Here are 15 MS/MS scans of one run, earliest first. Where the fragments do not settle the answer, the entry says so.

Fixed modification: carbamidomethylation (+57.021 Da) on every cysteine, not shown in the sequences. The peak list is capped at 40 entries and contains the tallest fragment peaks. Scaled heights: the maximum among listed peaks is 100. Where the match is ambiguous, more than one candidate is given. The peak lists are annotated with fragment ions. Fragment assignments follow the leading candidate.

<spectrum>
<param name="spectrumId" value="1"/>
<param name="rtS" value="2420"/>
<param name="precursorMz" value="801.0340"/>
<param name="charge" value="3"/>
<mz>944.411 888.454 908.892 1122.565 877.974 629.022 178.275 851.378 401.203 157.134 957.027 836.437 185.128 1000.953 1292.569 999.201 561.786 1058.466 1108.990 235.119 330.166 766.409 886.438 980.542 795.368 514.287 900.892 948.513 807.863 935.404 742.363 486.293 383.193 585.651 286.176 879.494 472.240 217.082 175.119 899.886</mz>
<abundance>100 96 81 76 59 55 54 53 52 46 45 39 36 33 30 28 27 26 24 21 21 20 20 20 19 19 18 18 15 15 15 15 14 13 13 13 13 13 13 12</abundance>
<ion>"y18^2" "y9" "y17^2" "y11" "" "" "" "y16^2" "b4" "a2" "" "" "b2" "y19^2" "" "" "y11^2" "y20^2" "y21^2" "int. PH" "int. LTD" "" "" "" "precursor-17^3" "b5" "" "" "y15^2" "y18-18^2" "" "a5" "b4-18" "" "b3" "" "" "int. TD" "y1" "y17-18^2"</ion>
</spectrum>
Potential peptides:
1. ALTDLADSM(diox)DDVPHPNASAVSSR	very weak, 35%
2. something else	moderate, 65%

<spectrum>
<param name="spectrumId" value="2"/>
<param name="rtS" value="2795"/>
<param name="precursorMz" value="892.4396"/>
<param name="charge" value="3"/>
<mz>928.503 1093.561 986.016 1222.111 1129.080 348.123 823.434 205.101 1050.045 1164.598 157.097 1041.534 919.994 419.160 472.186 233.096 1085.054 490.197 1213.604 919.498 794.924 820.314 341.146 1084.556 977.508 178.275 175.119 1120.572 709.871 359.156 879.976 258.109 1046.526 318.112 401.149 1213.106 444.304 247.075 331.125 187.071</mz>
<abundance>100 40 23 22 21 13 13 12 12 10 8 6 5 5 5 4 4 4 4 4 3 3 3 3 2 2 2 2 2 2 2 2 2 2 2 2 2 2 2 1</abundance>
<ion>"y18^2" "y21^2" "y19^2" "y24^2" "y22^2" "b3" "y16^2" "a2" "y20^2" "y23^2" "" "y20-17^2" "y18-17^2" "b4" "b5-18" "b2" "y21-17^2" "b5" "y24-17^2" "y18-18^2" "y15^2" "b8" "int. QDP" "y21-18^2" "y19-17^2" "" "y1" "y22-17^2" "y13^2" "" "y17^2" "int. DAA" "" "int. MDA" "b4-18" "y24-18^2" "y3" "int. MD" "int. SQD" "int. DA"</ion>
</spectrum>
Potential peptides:
1. TMDAASQDPIGGLNQASGTSLSEIRR	very strong, 99%
Intensity explained: 96%; Order not shown by the fragments: T1-M2, G12-L13, N14-E23, I24-R25

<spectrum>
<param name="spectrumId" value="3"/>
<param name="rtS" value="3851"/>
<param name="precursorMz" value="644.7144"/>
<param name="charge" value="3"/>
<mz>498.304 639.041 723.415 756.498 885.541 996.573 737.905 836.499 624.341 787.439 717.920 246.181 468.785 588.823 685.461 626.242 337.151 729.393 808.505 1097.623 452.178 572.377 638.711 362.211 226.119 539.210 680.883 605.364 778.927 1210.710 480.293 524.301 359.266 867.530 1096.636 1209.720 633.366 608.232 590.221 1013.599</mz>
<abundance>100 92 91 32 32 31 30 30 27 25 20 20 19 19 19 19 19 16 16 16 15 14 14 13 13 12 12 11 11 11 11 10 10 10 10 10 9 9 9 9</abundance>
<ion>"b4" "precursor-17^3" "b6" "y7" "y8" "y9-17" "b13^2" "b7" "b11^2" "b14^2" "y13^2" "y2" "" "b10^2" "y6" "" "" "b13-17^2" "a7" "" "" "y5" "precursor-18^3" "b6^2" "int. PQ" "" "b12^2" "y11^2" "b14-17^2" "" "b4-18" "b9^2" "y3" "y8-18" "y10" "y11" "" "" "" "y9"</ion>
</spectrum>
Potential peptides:
1. ERVIPQLT(-h2o)QEAINVIVK	strong, 90%
Intensity explained: 85%; Order not shown by the fragments: E1-I4, P5-Q6, V16-K17

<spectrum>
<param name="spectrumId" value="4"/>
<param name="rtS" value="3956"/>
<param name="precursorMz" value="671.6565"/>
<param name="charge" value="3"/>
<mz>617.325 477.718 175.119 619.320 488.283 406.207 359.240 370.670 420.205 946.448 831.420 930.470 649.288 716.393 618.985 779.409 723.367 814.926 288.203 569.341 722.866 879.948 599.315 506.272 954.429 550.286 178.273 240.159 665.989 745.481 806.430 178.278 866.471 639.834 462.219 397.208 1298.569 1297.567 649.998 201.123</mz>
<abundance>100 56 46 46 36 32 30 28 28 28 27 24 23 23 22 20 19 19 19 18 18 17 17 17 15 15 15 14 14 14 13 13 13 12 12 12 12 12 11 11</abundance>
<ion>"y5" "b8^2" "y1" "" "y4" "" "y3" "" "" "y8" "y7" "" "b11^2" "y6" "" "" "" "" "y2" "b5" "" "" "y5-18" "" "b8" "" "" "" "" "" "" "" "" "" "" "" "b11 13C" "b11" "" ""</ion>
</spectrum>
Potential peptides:
1. LRLADM(ox)VDIDDVEEALR plus an aluminium ion in place of three protons (+23.958 Da), site not determined	strong, 90%

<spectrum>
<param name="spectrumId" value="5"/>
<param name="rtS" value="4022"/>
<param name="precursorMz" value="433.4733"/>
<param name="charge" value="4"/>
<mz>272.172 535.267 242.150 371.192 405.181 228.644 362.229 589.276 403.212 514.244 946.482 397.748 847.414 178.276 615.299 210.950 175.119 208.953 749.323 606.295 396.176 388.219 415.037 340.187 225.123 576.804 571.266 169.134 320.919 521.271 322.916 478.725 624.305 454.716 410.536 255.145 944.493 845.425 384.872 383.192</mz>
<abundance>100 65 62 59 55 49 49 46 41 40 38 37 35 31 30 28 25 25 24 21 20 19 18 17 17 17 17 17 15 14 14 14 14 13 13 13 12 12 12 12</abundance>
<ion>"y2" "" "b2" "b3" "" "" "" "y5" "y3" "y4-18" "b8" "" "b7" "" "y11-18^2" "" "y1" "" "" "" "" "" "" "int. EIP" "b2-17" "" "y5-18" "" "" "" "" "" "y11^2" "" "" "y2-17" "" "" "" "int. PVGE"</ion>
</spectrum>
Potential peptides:
1. LQEIPELVPVGEMPR and an aluminium ion in place of three protons (+23.958 Da), position not fixed by the fragments	strong, 90%

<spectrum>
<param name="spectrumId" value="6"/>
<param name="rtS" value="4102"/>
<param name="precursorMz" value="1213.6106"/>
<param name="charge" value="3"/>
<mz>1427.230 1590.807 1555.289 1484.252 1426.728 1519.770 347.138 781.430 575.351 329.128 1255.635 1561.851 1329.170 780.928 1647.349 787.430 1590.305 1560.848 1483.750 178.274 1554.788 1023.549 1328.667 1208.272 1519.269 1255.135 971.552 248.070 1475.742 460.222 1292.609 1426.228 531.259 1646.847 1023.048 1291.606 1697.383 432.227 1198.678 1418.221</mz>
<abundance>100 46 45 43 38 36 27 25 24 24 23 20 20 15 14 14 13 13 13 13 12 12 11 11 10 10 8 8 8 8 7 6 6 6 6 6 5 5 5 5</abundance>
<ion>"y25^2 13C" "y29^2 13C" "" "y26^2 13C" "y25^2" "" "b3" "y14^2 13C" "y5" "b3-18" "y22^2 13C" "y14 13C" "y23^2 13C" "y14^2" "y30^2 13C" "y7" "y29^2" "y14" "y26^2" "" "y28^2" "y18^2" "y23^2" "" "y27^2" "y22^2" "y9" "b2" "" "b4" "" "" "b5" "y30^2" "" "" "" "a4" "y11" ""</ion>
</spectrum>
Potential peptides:
1. CSVIAAANPVFGQYDVN(deam)RDPHQNIALPDSLLSR	very weak, 35%
2. CSVIAAANPVFGQYDVNRDPHQ(deam)NIALPDSLLSR	very weak, 25%
3. CSVIAAANPVFGQ(deam)YDVNRDPHQNIALPDSLLSR	very weak, 20%
4. something else	very weak, 20%
Positional isomers that this scan does not fully resolve.

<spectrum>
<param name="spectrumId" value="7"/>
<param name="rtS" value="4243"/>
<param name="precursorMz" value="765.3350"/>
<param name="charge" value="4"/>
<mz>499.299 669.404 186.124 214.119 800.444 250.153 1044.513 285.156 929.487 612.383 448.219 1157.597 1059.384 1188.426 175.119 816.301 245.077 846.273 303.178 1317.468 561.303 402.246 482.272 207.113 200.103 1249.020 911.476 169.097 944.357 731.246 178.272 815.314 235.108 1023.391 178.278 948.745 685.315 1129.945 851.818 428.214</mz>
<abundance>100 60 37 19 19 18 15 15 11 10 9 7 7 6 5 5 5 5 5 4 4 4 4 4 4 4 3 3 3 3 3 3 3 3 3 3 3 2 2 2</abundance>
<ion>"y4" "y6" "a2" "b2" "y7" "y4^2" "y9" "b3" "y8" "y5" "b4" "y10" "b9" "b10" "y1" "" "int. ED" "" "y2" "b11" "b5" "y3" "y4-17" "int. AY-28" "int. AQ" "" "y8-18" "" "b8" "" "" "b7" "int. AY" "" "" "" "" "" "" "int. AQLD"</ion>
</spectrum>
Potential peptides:
1. NVAYIDDEDEEQEGAAQLDEMGLPVQR plus an aluminium ion in place of three protons (+23.958 Da), site not determined	strong, 90%

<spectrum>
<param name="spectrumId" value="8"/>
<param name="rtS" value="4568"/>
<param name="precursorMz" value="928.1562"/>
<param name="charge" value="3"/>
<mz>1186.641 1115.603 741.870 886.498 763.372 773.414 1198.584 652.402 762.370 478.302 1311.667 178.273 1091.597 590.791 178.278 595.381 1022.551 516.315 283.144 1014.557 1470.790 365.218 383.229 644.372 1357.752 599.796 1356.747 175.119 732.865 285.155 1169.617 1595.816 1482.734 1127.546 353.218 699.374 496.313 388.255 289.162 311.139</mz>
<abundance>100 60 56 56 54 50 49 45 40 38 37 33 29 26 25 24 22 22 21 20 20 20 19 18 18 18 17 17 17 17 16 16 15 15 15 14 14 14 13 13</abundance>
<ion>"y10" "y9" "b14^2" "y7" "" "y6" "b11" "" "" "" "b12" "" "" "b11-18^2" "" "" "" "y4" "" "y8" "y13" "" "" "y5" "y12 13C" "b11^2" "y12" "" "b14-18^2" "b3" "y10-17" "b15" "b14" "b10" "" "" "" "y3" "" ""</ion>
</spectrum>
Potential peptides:
1. LNGFIHSEQTAINGIATQLEQQLQK with an M+1 precursor	very strong, 99%
Intensity explained: 60%; Order not shown by the fragments: L1-G3, F4-T10, L23-K25

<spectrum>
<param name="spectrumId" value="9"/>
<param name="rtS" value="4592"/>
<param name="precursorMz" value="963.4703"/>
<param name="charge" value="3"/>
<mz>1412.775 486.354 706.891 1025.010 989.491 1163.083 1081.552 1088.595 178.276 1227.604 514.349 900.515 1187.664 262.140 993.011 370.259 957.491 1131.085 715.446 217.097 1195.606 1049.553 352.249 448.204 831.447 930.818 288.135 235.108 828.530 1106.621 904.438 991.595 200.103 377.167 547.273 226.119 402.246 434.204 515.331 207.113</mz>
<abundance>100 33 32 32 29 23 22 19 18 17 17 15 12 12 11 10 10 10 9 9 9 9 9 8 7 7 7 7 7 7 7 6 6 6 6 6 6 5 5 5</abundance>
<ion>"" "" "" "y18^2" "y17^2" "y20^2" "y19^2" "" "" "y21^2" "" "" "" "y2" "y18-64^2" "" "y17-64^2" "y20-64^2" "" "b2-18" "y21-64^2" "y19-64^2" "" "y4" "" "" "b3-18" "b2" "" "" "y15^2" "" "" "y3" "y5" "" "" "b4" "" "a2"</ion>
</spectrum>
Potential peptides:
1. FSAQEYLAGLK(ac)IM(ox)SDRNNLMVADDK with an M+1 precursor	moderate, 65%
2. FSAQEYLAGLK(ac)IMSDRNNLM(ox)VADDK with an M+1 precursor	very weak, 25%
Positional isomers that this scan does not fully resolve.

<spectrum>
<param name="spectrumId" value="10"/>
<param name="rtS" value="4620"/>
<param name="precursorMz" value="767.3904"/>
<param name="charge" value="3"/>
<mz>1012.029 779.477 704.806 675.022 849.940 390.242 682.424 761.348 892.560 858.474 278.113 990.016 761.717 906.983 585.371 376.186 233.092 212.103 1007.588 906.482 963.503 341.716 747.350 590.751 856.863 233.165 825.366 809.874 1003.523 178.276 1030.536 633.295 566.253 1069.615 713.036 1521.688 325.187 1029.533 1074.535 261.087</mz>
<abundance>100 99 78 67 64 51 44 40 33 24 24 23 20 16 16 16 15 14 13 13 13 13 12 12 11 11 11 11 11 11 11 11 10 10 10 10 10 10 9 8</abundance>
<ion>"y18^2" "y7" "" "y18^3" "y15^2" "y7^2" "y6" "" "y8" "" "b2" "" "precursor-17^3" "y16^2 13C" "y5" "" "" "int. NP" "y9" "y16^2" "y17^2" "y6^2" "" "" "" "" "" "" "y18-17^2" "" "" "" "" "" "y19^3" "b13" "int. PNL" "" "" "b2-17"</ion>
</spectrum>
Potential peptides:
1. YNPNLPVTENIDLPPPLLSR with a calcium ion in place of two protons (+37.947 Da) (unlocalised)	weak, 40%
2. something else	weak, 60%

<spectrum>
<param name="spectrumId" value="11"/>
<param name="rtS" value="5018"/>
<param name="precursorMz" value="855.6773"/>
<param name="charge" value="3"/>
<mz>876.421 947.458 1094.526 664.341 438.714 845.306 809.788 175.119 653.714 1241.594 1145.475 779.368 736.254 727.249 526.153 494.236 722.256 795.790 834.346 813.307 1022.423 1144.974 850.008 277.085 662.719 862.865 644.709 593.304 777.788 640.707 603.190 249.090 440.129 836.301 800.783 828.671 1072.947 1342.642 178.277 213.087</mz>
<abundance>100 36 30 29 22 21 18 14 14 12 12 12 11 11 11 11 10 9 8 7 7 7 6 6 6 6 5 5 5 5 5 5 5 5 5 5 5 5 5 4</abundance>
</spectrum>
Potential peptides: unassigned

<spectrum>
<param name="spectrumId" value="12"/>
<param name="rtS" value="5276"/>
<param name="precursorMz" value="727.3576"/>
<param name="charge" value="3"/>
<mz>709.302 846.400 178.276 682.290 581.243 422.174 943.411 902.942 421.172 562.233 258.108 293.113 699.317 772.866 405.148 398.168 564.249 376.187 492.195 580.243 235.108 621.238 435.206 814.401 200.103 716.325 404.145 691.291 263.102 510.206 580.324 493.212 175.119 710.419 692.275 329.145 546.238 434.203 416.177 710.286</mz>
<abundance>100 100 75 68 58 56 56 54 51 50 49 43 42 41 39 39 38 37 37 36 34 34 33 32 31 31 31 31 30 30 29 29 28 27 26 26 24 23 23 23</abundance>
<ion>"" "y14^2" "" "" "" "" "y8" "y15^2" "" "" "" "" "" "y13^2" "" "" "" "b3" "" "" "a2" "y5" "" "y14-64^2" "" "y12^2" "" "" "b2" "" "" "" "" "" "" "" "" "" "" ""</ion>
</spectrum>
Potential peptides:
1. FDILFLM(ox)LDIPS(-h2o)RDDDEK	very weak, 10%
2. FDILFLM(ox)LDIPSRDDD(-h2o)EK	very weak, 5%
3. FDILFLM(ox)LDIPSRD(-h2o)DDEK	very weak, 5%
4. FDILFLM(ox)LDIPSRDD(-h2o)DEK	very weak, 5%
5. something else	moderate, 75%
Positional isomers that this scan does not fully resolve.

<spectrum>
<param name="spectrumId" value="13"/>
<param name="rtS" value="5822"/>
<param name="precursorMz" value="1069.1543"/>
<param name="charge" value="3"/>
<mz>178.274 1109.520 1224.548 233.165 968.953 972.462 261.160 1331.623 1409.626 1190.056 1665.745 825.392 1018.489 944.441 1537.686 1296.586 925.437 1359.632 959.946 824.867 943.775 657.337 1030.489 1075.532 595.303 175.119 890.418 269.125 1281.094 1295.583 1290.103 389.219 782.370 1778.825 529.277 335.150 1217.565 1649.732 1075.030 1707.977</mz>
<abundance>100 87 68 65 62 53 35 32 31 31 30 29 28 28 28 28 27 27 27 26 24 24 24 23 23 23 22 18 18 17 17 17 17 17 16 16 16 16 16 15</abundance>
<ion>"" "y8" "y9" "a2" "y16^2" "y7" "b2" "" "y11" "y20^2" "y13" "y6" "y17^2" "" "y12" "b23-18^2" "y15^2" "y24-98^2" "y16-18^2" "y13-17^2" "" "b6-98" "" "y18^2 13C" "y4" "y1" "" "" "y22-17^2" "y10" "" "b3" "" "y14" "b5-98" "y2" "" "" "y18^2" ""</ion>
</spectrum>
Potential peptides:
1. FLQGT(ph)QADDLVSAIQQNAN(deam)HFTELFCR with an M+1 precursor	strong, 90%
Intensity explained: 73%; Order not shown by the fragments: F1-L2, G4-A7, T22-E23, L24-F25

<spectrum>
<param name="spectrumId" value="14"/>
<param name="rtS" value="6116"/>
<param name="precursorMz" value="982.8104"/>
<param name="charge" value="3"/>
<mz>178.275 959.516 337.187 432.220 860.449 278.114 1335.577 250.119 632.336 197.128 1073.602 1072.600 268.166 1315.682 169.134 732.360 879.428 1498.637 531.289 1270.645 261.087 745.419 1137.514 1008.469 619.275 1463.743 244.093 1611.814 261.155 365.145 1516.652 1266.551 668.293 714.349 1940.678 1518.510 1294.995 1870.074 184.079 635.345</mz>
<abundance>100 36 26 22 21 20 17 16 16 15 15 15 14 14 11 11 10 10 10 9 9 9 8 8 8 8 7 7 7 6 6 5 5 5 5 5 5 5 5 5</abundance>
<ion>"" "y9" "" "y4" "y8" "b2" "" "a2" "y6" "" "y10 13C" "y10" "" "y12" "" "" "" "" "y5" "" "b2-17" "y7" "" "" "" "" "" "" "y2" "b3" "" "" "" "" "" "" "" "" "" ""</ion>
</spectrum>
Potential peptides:
1. NYSPYYN(deam)TIDDLK(ac)DQIVDLTVGNNK with an M+1 precursor	weak, 50%
2. NYSPYYNTIDDLK(ac)DQIVDLTVGNNK with an M+2 precursor	weak, 40%
Either deamidation, or the instrument picked a heavier isotope.

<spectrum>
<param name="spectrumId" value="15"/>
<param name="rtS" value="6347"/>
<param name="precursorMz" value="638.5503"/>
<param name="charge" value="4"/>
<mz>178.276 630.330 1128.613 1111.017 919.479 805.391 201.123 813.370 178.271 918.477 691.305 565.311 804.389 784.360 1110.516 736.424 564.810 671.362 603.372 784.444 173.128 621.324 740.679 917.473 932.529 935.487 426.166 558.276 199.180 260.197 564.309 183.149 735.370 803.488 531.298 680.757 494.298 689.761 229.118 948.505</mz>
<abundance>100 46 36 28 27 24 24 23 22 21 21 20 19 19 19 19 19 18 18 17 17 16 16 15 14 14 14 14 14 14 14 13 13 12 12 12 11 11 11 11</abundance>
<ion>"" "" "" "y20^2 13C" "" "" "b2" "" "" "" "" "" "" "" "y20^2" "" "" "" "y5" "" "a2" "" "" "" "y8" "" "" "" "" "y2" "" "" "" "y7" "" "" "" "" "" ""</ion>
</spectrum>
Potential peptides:
1. ISMGSGEEVSFESLQETVETLLK, carrying a calcium ion in place of two protons (+37.947 Da) at an undetermined site	weak, 40%
2. something else	weak, 60%

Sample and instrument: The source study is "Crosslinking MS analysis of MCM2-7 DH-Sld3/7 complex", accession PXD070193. organism=Saccharomyces cerevisiae. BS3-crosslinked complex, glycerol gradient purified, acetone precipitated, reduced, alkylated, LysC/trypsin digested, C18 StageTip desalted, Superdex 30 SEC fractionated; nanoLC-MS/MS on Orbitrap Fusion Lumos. Conditions of this sample: run type: fraction series; material: purified MCM2-7 double hexamer-Sld3/Sld7 protein complex; treatment: BS3 crosslinking; dose: 5 mM BS3; extract: tryptic peptides, size exclusion enriched crosslinked peptides; fraction: SEC fraction 8. enzyme=trypsin. The instrument in this experiment was Orbitrap Fusion Lumos.